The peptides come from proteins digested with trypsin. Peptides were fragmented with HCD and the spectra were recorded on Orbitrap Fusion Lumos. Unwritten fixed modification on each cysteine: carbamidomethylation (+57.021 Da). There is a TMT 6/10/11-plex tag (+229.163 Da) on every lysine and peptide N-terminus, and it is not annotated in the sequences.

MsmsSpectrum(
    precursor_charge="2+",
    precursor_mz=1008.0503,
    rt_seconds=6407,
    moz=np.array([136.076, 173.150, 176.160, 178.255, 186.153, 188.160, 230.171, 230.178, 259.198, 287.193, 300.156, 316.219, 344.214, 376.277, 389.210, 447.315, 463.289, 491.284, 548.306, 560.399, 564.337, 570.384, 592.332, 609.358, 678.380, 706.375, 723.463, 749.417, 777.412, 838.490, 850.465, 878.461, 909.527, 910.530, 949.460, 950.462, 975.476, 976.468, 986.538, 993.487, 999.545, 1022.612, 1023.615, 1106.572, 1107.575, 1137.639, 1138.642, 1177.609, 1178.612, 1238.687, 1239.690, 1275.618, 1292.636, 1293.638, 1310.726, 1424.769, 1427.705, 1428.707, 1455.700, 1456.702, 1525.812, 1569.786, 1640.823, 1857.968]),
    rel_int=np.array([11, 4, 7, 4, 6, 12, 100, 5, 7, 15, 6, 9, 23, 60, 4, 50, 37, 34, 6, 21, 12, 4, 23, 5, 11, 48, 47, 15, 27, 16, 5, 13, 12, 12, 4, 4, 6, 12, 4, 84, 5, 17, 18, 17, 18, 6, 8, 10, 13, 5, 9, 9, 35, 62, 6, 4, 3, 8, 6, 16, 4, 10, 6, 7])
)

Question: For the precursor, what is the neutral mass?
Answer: 2014.086 Da, found by subtracting 1.00728 from the m/z and multiplying the difference by 2.

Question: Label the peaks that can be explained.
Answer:
136.076  imm. Y
230.171  tag ion
259.198  a1
287.193  b1
300.156  int DLA
316.219  a2
344.214  b2
376.277  y1
447.315  y2
463.289  a3
491.284  b3
560.399  y3
564.337  a4
592.332  b4
678.380  a5
706.375  b5
723.463  y4
749.417  a6
777.412  b6
838.490  y5
850.465  a7
878.461  b7
909.527  y6
910.530  y6 M+1
975.476  b8-H2O
976.468  b8-NH3
993.487  b8
999.545  precursor-NH3^2
1022.612  y7
1023.615  y7 M+1
1106.572  b9
1107.575  b9 M+1
1137.639  y8
1138.642  y8 M+1
1177.609  b10
1178.612  b10 M+1
1238.687  y9
1275.618  b11-NH3
1292.636  b11
1427.705  a12
1455.700  b12

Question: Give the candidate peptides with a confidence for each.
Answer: GGFTNATDLADYLAK
Confidence in the match: confident

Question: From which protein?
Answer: Argininosuccinate lyase (argH, B8FWX3), residues 361 to 375.

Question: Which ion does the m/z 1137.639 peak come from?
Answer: m/z 1137.639: y8, the last 8 residues (DLADYLAK), charge 1+.

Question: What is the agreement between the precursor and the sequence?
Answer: Error +4.1 ppm vs. calculated m/z 1008.0461.